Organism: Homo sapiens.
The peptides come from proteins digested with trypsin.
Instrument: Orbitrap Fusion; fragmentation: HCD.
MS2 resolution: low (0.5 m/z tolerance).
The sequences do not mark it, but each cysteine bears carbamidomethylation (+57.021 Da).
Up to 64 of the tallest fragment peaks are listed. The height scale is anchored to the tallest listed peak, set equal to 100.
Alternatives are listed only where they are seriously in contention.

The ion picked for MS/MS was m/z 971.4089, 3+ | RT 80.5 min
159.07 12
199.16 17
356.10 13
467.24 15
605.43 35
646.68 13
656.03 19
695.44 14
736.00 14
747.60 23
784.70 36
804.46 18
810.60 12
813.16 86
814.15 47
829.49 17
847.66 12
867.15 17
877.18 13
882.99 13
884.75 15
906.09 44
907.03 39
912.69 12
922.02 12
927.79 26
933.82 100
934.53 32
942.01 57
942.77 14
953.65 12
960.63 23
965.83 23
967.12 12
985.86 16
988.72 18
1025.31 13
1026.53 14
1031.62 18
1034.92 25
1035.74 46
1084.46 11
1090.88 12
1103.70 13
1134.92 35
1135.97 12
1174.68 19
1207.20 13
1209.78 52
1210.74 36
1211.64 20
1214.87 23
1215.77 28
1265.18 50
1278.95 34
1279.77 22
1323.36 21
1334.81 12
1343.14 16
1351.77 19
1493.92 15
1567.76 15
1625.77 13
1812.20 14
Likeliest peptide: GGPGSECAEWAWGPCTPSSKDCGVGFR (confidence 99%)
Calculated mass: 2911.2112 Da
Bond coverage: 14 of 26
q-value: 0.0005
Protein: Midkine (MDK, P21741)
Residues: 31-57
Precursor neutral mass: 2911.205 Da
Order not fixed by the main ion series: P3-S5, A8-E9, P17-S18, S19-D21, C22-R27
Labelled peaks: y6+ = 695.44, y9+ = 1025.31, y11+ = 1209.78, y11++ = 605.43, y12++ = 656.03, y13++ = 736.00, y14+ = 1567.76, y14++ = 784.70, y15++ = 813.16, y16++ = 906.09, y18++ = 1034.92, y20++ = 1134.92, y21++ = 1214.87, y22++ = 1278.95, y25+++ = 933.82, b5+ = 356.10, b10+ = 1031.62, b6-H2O+ = 467.24, b11-H2O+ = 1084.46, immonium W = 159.07, y11+ 13C = 1210.74